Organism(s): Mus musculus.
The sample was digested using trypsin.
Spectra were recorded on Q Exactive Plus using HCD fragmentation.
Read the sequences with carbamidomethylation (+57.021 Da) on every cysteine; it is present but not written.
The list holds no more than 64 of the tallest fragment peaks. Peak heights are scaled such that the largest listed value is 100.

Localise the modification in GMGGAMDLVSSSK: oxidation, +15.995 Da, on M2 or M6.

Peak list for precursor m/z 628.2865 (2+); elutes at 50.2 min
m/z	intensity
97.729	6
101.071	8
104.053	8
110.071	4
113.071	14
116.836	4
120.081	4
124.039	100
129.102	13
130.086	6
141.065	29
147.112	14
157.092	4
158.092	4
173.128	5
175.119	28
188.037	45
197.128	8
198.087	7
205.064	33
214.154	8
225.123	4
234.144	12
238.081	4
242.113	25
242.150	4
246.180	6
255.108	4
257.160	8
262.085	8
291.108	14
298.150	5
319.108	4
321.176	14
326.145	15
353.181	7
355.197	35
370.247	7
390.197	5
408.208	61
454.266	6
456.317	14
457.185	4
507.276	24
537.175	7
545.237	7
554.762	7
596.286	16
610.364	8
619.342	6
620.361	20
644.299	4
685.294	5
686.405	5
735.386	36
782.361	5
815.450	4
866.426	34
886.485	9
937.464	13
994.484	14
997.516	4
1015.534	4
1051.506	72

Take b2 at 205.064, y8 at 866.426 and y11 at 1051.506: this evidence fits M2 and not M6. The residue carrying it is M2: GM(+15.99)GGAMDLVSSSK.

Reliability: secure
Fragment matches:
ion	m/z
y1	147.112
y2	234.144
y3	321.176
y4	408.208
y5	507.276
y6	620.361
y7	735.386
y8	866.426
y9	937.464
y10	994.484
y11	1051.506
b2	205.064
b3	262.085
b4	319.108
y1-18	129.102
y1-17	130.086
y4-18	390.197
b2-64	141.065
b3-64	198.087
b4-64	255.108
b5-64	326.145
b6-64	457.185
b8-64	685.294
precursor-64^2	596.286
imm(M)	104.053
Likely co-fragmented peptide: QLQAETEPIVK/2 at m/z 628.35, with b2 242.150, y2 246.180, y4 456.317, y6 686.405, y7 815.450, y8 886.485